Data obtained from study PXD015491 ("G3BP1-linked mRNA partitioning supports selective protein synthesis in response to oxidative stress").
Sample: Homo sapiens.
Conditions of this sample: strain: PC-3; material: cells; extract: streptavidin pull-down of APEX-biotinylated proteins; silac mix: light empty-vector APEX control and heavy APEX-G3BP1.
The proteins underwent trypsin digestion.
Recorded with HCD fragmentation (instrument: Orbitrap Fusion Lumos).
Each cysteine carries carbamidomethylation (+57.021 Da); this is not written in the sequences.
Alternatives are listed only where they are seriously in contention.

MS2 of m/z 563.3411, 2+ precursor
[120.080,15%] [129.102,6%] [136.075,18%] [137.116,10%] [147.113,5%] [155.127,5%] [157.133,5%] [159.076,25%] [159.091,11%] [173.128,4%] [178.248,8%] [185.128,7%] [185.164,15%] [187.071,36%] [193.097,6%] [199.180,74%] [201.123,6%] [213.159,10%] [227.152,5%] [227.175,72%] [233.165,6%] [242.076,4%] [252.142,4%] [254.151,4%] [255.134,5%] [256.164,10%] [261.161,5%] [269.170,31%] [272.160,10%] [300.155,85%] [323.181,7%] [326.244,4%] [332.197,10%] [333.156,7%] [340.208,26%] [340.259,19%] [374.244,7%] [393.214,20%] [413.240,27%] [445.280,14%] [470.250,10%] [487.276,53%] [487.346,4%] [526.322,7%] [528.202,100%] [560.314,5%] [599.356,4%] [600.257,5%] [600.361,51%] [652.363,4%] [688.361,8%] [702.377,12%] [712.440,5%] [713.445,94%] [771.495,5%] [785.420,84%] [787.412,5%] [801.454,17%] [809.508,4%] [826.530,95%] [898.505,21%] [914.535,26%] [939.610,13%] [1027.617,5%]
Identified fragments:
y1 +K(+8): 155.127
y2 +N: 269.170
y3 +A: 340.208
y4 +F: 487.276
y5 +I: 600.361
y6 +L: 713.445
y7 +I: 826.530
y8 +I: 939.610
b2 +DA: 187.071
b3 +I: 300.155
b4 +I: 413.240
b5 +L: 526.322
y1-H2O: 137.116
y2-NH3: 252.142
y3-NH3: 323.181
y4-NH3: 470.250
y7-NH3: 809.508
a2: 159.076
a3: 272.160
internal AI-CO: 157.133
internal AI: 185.128
internal II-CO: 199.180
internal II: 227.175
internal IF-CO: 233.165
internal IF: 261.161
internal IFA: 332.197
internal FAN: 333.156
internal IIL: 340.259
internal LIF: 374.244
internal LIFA: 445.280
F immonium: 120.080
Potential peptides:
1) DAIILIFANK(+8)	very high
PTMs: a heavy SILAC label on K10
Molecular formula: C47[13C]6H88N10[15N]2O14
Calculated mass: 1124.6685 Da
Mass error: -0.8 ppm